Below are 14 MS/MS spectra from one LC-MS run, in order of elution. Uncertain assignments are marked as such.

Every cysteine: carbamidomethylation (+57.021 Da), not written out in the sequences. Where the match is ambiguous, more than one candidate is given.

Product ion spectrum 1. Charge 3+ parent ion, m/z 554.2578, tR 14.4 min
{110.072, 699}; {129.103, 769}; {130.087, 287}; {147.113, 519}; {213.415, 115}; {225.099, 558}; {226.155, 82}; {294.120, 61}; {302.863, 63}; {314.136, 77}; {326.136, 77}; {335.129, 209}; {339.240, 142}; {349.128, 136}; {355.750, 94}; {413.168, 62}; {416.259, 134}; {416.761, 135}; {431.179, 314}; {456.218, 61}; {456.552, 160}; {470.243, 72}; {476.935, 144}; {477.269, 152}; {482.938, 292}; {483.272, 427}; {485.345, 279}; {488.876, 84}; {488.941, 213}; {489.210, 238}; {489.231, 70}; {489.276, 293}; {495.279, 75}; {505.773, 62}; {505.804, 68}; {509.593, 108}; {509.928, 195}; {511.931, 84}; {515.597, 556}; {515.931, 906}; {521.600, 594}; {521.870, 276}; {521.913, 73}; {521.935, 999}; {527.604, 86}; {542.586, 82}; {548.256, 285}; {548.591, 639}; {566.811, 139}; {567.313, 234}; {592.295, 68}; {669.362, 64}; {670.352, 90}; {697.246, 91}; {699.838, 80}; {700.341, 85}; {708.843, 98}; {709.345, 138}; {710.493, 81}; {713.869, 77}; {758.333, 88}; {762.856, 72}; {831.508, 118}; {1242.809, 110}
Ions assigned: 147.11 [y1] | 485.35 [y4] | 710.49 [y6] | 355.75 [y6^2] | 566.81 [y10^2] | 225.10 [b2] | 697.25 [b6] | 349.13 [b6^2] | 129.10 [y1-18] | 130.09 [y1-17] | 431.18 [b4-98] | 708.84 [b13-98^2] | 521.60 [parent-98^3] | 548.26 [parent-18^3] | 339.24 [int. KPL] | 110.07 [imm. H] | 521.94 [parent-98^3 iso1] | 709.35 [b13-98^2 iso1]
Interpretation: HSHS[+79.9663]PASS[+79.9663]PKPLKK
Estimated probability: 0.50
Next best: HSHS[+79.9663]PAS[+79.9663]SPKPLKK 0.35
These differ only in where the modification sits.

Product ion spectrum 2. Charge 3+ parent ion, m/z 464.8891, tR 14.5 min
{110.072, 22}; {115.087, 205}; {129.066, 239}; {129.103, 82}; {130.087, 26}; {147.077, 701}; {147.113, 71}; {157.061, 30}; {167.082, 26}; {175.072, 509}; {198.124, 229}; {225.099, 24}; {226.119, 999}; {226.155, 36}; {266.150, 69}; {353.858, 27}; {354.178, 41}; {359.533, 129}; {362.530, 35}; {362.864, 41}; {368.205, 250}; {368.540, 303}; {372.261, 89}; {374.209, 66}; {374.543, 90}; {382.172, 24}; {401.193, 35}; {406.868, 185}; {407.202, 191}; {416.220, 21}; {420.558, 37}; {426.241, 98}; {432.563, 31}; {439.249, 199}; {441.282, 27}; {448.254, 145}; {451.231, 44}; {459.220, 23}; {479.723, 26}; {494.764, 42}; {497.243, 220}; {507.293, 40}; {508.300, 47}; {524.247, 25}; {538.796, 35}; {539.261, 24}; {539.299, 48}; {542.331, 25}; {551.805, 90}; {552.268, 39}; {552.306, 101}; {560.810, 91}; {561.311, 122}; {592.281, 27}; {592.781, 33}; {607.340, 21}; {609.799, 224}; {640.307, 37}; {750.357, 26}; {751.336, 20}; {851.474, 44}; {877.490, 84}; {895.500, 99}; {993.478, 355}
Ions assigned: 147.11 [y1] | 372.26 [y3] | 539.26 [y4] | 640.31 [y5] | 993.48 [y8] | 609.80 [y10^2] | 406.87 [y10^3] | 175.07 [b2] | 129.10 [y1-18] | 130.09 [y1-17] | 441.28 [y4-98] | 542.33 [y5-98] | 750.36 [y6-18] | 751.34 [y6-17] | 895.50 [y8-98] | 448.25 [y8-98^2] | 552.27 [y9-18^2] | 560.81 [y10-98^2] | 157.06 [b2-18] | 382.17 [b4-18] | 147.08 [a2] | 354.18 [int. QPQ] | 451.23 [int. PQPQ] | 407.20 [y10^3 iso1] | 561.31 [y10-98^2 iso1]
Interpretation: SSPQPQQTS[+79.9663]PKK
Estimated probability: 0.98
Next best: nothing close
Formula: C55H94N17O23P | Explained intensity: 44%

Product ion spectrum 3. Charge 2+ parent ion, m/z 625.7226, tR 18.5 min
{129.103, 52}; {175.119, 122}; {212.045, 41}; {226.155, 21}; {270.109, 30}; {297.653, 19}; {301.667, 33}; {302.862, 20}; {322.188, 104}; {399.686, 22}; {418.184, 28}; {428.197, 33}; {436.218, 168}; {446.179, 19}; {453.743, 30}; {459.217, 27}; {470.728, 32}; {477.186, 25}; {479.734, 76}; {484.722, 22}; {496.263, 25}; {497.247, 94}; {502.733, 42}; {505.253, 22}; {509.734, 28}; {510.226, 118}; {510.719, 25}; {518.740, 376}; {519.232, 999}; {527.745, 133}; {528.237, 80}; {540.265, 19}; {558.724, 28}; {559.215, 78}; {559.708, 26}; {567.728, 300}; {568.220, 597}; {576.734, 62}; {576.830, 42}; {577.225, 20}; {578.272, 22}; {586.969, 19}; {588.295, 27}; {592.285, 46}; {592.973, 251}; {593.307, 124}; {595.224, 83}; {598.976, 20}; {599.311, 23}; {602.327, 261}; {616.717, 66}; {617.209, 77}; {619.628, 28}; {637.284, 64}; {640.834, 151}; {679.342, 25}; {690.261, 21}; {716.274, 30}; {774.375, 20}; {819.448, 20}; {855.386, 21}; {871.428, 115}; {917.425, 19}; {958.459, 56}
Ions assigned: 175.12 [y1] | 322.19 [y2] | 690.26 [y5] | 505.25 [y4-98] | 592.29 [y5-98] | 477.19 [y8-98^2] | 576.73 [parent-98^2] | 616.72 [parent-18^2] | 617.21 [parent-17^2]
Interpretation: QAGS[+79.9663]HSNS[+79.9663]FR
Estimated probability: 0.75
Next best: QAGS[+79.9663]HS[+79.9663]NSFR 0.15
These differ only in where the modification sits.

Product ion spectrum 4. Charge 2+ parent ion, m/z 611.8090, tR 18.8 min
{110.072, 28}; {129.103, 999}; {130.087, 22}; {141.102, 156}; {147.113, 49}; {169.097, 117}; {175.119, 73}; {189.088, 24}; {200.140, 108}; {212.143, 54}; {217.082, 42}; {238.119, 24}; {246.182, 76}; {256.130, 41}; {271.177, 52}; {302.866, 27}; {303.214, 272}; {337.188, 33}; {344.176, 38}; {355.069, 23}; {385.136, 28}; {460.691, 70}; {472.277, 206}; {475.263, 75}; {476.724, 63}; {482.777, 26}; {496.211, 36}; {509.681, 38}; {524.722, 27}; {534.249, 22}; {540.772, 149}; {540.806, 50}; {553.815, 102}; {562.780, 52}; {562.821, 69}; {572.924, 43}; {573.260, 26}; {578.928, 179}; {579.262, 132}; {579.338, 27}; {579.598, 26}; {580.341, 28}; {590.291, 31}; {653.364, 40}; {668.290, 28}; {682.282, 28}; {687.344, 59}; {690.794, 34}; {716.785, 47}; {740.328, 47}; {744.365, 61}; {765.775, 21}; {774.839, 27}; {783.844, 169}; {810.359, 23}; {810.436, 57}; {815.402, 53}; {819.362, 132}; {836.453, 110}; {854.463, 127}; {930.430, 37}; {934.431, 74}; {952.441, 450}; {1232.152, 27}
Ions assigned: 147.11 [y1] | 246.18 [y2] | 472.28 [y4] | 952.44 [y8] | 476.72 [y8^2] | 540.77 [y9^2] | 271.18 [b3] | 129.10 [y1-18] | 130.09 [y1-17] | 854.46 [y8-98] | 934.43 [y8-18] | 653.36 [b7-98] | 562.82 [parent-98^2]
Interpretation: AAKPTTT[+79.9663]PEVK
Estimated probability: 0.70
Next best: AAKPTT[+79.9663]TPEVK 0.20; AAKPT[+79.9663]TTPEVK 0.10
These differ only in where the modification sits.

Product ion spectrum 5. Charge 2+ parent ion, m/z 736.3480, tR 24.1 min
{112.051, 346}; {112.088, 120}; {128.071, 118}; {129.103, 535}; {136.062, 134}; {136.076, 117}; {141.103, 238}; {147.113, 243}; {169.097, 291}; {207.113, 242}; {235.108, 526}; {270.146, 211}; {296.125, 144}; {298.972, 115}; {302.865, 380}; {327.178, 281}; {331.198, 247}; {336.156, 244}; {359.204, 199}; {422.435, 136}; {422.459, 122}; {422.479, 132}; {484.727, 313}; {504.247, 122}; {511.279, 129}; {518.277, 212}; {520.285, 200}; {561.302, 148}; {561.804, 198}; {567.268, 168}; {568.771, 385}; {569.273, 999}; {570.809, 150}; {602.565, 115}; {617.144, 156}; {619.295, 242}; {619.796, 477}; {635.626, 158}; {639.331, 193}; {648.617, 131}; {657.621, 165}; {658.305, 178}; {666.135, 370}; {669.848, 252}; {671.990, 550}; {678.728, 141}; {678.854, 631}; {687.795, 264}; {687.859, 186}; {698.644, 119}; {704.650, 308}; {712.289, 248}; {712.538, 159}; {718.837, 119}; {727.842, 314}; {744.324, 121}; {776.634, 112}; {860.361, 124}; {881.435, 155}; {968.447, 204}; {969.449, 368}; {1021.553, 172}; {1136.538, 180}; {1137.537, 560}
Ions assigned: 147.11 [y1] | 331.20 [y3] | 968.45 [y9] | 484.73 [y9^2] | 1136.54 [y11] | 568.77 [y11^2] | 619.30 [y12^2] | 235.11 [b2] | 336.16 [b3] | 504.25 [b5] | 129.10 [y1-18] | 207.11 [a2] | 270.15 [int. ATP] | 136.08 [imm. Y]
Interpretation: YATPAPSAKSS[+79.9663]PSK
Estimated probability: 0.40
Next best: YATPAPSAKS[+79.9663]SPSK 0.40; YATPAPS[+79.9663]AKSSPSK 0.10
These differ only in where the modification sits.

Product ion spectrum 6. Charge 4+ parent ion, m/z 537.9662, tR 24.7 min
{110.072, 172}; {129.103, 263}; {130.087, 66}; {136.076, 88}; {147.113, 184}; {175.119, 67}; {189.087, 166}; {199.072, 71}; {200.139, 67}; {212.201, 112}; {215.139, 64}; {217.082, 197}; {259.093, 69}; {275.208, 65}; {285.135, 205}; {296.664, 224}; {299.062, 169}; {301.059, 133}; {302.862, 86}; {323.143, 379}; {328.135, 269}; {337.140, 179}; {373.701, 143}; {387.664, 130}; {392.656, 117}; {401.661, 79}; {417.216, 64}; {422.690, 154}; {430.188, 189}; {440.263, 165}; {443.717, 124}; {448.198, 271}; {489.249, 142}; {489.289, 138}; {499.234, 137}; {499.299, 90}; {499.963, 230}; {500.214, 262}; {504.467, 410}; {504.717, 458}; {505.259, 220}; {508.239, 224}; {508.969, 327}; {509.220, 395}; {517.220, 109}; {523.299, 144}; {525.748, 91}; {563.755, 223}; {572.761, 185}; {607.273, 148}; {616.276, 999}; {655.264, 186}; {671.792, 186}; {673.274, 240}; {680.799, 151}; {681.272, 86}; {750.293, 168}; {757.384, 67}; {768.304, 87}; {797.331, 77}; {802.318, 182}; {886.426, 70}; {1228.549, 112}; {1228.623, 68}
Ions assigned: 147.11 [y1] | 275.21 [y2] | 499.30 [y4] | 757.38 [y6] | 886.43 [y7] | 443.72 [y7^2] | 508.24 [y8^2] | 572.76 [y9^2] | 616.28 [y10^2] | 680.80 [y11^2] | 285.14 [b2] | 448.20 [b3] | 129.10 [y1-18] | 130.09 [y1-17] | 499.23 [y8-18^2] | 563.76 [y9-18^2] | 607.27 [y10-18^2] | 671.79 [y11-18^2] | 430.19 [b3-18] | 517.22 [b4-98] | 110.07 [imm. H] | 136.08 [imm. Y]
Interpretation: HFYS[+79.9663]SSESEEEEESHKK
Estimated probability: 0.35
Next best: HFYSS[+79.9663]SESEEEEESHKK 0.30; HFYSSS[+79.9663]ESEEEEESHKK 0.25; HFYSSSES[+79.9663]EEEEESHKK 0.10
These differ only in where the modification sits.

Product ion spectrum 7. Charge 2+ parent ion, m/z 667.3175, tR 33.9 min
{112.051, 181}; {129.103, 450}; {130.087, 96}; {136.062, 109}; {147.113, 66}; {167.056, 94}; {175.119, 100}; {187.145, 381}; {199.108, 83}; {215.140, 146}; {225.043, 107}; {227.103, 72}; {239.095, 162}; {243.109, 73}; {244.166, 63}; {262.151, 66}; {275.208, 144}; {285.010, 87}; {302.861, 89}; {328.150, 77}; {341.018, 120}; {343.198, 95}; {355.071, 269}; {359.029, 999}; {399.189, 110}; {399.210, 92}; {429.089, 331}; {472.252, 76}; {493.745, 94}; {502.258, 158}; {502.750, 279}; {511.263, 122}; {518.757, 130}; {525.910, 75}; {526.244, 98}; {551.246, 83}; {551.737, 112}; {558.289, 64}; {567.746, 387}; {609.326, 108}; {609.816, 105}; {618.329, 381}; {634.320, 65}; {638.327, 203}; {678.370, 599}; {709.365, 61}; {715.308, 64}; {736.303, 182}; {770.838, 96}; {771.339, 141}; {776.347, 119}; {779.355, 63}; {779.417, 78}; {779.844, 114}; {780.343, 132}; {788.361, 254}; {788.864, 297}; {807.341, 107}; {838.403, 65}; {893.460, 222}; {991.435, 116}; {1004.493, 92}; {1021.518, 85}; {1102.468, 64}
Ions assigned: 175.12 [y1] | 262.15 [y2] | 399.21 [y3] | 776.35 [y6] | 991.44 [y8] | 215.14 [b2] | 343.20 [b3] | 558.29 [b5] | 678.37 [y6-98] | 779.42 [y7-98] | 893.46 [y8-98] | 1021.52 [y9-98] | 1102.47 [y9-17] | 511.26 [y9-98^2] | 551.25 [y9-18^2] | 551.74 [y9-17^2] | 187.15 [a2] | 618.33 [parent-98^2]
Interpretation: TLQNTPS[+79.9663]LHSR
Estimated probability: 0.99
Next best: nothing close
Formula: C52H89N18O21P | Explained intensity: 29%

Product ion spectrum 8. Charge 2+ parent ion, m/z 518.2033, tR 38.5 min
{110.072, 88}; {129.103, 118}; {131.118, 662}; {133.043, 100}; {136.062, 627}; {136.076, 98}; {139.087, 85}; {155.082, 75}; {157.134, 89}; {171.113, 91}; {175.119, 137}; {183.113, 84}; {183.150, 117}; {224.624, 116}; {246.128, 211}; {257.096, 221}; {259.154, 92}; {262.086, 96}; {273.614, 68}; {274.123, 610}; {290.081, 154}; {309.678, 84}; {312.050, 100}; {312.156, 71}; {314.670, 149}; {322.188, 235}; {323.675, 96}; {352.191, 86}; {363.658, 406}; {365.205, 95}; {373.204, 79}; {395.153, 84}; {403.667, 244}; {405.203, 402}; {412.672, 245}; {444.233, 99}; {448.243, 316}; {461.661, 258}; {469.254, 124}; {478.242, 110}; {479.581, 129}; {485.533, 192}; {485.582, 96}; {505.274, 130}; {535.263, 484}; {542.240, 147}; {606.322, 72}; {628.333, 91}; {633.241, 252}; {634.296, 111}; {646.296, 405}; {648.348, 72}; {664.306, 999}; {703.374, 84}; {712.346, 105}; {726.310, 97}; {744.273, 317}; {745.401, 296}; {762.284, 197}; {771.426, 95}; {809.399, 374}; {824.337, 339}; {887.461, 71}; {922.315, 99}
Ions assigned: 175.12 [y1] | 322.19 [y2] | 633.24 [y5] | 762.28 [y6] | 922.32 [y7] | 461.66 [y7^2] | 274.12 [b2] | 478.24 [y4-98] | 535.26 [y5-98] | 664.31 [y6-98] | 744.27 [y6-18] | 824.34 [y7-98] | 412.67 [y7-98^2] | 246.13 [a2] | 133.04 [imm. C(cam)]
Interpretation: LCEGSS[+79.9663]FR
Estimated probability: 0.50
Next best: LCEGS[+79.9663]SFR 0.45
These differ only in where the modification sits.

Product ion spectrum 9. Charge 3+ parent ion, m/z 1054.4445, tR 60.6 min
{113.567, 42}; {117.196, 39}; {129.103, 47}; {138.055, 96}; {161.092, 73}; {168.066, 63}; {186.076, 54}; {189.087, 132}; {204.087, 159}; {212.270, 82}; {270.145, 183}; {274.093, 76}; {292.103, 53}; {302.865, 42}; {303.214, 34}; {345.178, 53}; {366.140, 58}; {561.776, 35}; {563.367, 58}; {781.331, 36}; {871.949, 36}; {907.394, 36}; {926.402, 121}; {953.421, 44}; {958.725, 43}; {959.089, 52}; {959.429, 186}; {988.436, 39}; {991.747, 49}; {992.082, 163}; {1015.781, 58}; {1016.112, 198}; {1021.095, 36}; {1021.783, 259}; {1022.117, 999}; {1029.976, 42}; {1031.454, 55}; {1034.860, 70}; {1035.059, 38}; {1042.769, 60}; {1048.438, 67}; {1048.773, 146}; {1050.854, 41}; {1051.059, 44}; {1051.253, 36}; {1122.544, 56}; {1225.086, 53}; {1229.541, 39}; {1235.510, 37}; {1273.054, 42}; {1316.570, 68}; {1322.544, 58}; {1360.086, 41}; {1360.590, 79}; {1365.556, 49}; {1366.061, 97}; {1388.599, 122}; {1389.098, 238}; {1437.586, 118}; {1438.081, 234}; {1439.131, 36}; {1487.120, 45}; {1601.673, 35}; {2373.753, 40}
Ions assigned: 303.21 [y2] | 563.37 [y4] | 1122.54 [y9] | 561.78 [y9^2] | 781.33 [y13^2] | 1365.56 [y23^2] | 1437.59 [y25^2] | 958.73 [y25^3] | 1487.12 [y26^2] | 991.75 [y26^3] | 189.09 [b2] | 345.18 [b4] | 129.10 [y1-18] | 1229.54 [y21-98^2] | 1273.05 [y22-98^2] | 1316.57 [y23-98^2] | 1360.09 [y24-98^2] | 1388.60 [y25-98^2] | 270.15 [b3-18] | 161.09 [a2] | 1021.78 [parent-98^3] | 1048.44 [parent-18^3] | 1048.77 [parent-17^3] | 992.08 [y26^3 iso1] | 1360.59 [y24-98^2 iso1] | 1366.06 [y23^2 iso1] | 1389.10 [y25-98^2 iso1] | 1438.08 [y25^2 iso1]
Interpretation: TSVGSSSSDEYKQEDSQGS[+79.9663]GEEEDFIRK
Estimated probability: 0.45
Next best: TSVGSSSSDEYKQEDS[+79.9663]QGSGEEEDFIRK 0.40
These differ only in where the modification sits.

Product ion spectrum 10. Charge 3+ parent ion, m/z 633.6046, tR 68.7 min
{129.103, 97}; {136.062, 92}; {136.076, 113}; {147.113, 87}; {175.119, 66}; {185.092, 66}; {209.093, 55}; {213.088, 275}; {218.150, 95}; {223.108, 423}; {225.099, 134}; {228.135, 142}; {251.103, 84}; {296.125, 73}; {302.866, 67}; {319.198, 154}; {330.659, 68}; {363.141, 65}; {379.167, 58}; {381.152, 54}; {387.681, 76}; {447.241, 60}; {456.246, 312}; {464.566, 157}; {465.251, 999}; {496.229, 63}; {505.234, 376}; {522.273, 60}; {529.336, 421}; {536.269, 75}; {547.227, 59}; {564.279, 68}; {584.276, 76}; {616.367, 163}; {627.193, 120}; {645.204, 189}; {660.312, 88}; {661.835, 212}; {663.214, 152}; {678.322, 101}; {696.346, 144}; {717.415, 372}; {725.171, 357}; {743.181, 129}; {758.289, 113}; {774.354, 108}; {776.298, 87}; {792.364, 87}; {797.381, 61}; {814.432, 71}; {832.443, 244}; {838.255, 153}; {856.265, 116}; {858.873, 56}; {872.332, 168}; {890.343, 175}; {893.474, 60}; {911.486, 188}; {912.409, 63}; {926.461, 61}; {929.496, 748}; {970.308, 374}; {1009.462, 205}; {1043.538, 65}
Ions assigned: 147.11 [y1] | 218.15 [y2] | 319.20 [y3] | 529.34 [y5] | 616.37 [y6] | 717.42 [y7] | 832.44 [y8] | 929.50 [y9] | 465.25 [y9^2] | 1043.54 [y10] | 522.27 [y10^2] | 225.10 [b2] | 743.18 [b6] | 856.27 [b7] | 970.31 [b8] | 129.10 [y1-18] | 814.43 [y8-18] | 911.49 [y9-18] | 456.25 [y9-18^2] | 645.20 [b6-98] | 725.17 [b6-18] | 758.29 [b7-98] | 838.26 [b7-18] | 872.33 [b8-98] | 185.09 [int. PS] | 213.09 [int. PD] | 228.14 [int. LN]
Interpretation: SHS[+79.9663]S[+79.9663]PSLNPDTSPITAK
Estimated probability: 0.80
Next best: SHSS[+79.9663]PS[+79.9663]LNPDTSPITAK 0.10
These differ only in where the modification sits.

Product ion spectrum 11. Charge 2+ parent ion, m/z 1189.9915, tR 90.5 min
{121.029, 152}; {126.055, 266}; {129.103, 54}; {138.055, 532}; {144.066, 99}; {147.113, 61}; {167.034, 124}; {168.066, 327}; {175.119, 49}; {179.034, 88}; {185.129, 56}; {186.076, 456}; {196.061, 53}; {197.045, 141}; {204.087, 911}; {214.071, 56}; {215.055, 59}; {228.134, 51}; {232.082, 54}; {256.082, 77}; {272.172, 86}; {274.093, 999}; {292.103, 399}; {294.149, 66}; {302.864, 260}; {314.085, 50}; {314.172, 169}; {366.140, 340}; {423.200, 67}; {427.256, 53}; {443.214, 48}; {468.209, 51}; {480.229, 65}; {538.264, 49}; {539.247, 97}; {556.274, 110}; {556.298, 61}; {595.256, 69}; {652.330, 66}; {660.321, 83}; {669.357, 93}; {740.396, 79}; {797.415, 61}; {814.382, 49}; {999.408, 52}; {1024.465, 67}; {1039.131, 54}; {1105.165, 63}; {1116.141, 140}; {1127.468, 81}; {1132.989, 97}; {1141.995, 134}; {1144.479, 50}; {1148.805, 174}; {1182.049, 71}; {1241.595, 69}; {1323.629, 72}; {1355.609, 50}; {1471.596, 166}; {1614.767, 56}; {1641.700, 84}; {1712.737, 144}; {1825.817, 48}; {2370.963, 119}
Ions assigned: 147.11 [y1] | 294.15 [y2] | 480.23 [y3] | 595.26 [y4] | 185.13 [b2] | 314.17 [b3] | 427.26 [b4] | 556.30 [b5] | 814.38 [b7] | 129.10 [y1-18]
Interpretation: IAELEEEQSQGSTTNS[+79.9663]DWM[+15.9949]K
Estimated probability: 0.40
Next best: IAELEEEQSQGS[+79.9663]TTNSDWM[+15.9949]K 0.15; IAELEEEQSQGSTT[+79.9663]NSDWM[+15.9949]K 0.15; IAELEEEQSQGST[+79.9663]TNSDWM[+15.9949]K 0.10
These differ only in where the modification sits.

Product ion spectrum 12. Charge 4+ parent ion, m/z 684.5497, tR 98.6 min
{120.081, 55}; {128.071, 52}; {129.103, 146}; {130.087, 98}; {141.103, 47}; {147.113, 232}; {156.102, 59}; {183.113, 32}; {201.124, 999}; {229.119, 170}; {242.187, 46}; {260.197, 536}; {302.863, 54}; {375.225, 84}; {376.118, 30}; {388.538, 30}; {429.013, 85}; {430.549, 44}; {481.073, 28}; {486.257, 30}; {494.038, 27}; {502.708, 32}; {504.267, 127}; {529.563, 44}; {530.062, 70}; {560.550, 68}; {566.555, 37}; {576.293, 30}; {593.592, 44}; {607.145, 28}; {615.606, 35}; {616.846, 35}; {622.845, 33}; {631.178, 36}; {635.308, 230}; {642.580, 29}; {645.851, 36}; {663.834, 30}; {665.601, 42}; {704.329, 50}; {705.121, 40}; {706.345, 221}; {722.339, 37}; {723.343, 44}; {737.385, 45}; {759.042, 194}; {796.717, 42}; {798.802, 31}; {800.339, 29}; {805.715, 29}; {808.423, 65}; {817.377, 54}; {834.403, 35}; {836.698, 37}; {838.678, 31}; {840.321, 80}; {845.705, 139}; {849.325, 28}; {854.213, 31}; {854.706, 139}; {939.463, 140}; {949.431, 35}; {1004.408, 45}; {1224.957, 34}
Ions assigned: 147.11 [y1] | 260.20 [y2] | 737.39 [y6] | 808.42 [y7] | 939.46 [y8] | 798.80 [b14^2] | 849.33 [b15^2] | 566.56 [b15^3] | 129.10 [y1-18] | 130.09 [y1-17] | 242.19 [y2-18] | 1004.41 [b9-98] | 502.71 [b9-98^2] | 800.34 [b15-98^2] | 840.32 [b15-18^2] | 120.08 [imm. F]
Interpretation: HDEESHSLS[+79.9663]PPGENTVMADSFQIK
Estimated probability: 0.60
Next best: HDEESHS[+79.9663]LSPPGENTVMADSFQIK 0.20; HDEES[+79.9663]HSLSPPGENTVMADSFQIK 0.10
These differ only in where the modification sits.

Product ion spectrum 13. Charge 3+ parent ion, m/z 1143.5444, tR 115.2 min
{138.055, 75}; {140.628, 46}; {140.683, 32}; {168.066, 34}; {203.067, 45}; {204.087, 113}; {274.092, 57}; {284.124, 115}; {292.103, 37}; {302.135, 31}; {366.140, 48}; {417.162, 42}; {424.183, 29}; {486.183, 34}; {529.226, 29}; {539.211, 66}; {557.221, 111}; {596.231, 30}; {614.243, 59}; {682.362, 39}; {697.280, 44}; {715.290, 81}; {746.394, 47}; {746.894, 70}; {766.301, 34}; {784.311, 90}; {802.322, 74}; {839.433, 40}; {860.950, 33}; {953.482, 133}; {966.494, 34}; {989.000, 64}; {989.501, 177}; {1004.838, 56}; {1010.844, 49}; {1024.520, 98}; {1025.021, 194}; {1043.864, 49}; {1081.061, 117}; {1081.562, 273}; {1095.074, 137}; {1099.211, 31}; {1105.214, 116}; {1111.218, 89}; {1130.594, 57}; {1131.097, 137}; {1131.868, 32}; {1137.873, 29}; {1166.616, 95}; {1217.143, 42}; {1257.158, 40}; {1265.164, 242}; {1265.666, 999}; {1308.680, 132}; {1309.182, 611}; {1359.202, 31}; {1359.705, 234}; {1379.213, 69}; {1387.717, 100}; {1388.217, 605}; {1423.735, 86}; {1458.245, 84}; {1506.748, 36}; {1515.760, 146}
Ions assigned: 682.36 [y16^2] | 746.39 [y18^2] | 953.48 [y22^2] | 989.00 [y23^2] | 1024.52 [y24^2] | 1081.06 [y25^2] | 1130.59 [y26^2] | 1265.16 [y29^2] | 1308.68 [y30^2] | 1359.20 [y31^2] | 1387.72 [y32^2] | 203.07 [b2] | 302.14 [b3] | 417.16 [b4] | 1379.21 [y32-17^2] | 284.12 [b3-18] | 486.18 [b5-98] | 557.22 [b6-98] | 614.24 [b7-98] | 715.29 [b8-98] | 802.32 [b9-98] | 1137.87 [parent-17^3] | 746.89 [y18^2 iso1] | 1025.02 [y24^2 iso1] | 1081.56 [y25^2 iso1] | 1131.10 [y26^2 iso1]
Interpretation: DSVDS[+79.9663]AGTSPTAVLAAGEEVGAGGGPGGGRPGAGTPLR
Estimated probability: 0.90
Next best: nothing close
Formula: C138H227N44O56P | Explained intensity: 35%

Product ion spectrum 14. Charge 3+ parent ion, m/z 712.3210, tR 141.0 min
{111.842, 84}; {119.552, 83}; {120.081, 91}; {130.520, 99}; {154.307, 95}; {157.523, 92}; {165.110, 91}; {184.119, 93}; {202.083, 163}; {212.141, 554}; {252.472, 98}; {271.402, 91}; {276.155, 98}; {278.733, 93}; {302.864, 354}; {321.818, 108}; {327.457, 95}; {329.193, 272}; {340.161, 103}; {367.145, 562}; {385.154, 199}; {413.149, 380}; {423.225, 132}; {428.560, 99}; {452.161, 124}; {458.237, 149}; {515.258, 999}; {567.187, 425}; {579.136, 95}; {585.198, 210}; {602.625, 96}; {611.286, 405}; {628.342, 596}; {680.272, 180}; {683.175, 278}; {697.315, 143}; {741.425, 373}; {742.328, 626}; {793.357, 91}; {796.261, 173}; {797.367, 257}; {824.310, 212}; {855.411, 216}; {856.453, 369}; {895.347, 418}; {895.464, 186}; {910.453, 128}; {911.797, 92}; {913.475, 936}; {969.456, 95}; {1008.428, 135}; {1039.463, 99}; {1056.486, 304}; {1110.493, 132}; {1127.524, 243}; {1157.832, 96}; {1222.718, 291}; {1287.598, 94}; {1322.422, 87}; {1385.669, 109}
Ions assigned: 276.16 [y2] | 423.23 [y3] | 611.29 [y5] | 742.33 [y6] | 855.41 [y7] | 969.46 [y8] | 1056.49 [y9] | 1127.52 [y10] | 824.31 [b7] | 895.35 [b8] | 1008.43 [b9] | 1039.46 [y9-17] | 1110.49 [y10-17] | 797.37 [b8-98] | 910.45 [b9-98] | 120.08 [imm. F]
Interpretation: VPS[+79.9663]TETEALASNLMGMFEK
Estimated probability: 0.50
Next best: VPST[+79.9663]ETEALASNLMGMFEK 0.25; VPSTET[+79.9663]EALASNLMGMFEK 0.20
These differ only in where the modification sits.

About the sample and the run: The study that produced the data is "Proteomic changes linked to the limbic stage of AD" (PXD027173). Species: Homo sapiens. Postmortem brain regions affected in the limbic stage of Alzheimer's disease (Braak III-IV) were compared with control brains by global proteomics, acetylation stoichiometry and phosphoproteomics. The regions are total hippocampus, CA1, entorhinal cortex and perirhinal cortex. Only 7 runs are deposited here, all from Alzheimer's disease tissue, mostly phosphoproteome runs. Experimental condition: material: brain tissue, entorhinal cortex; clinical group: Alzheimer's disease (Braak stage III-IV); extract: Fe(III)-IMAC phosphopeptide enrichment. The digest was prepared with trypsin. Acquisition: HCD on Q Exactive HF.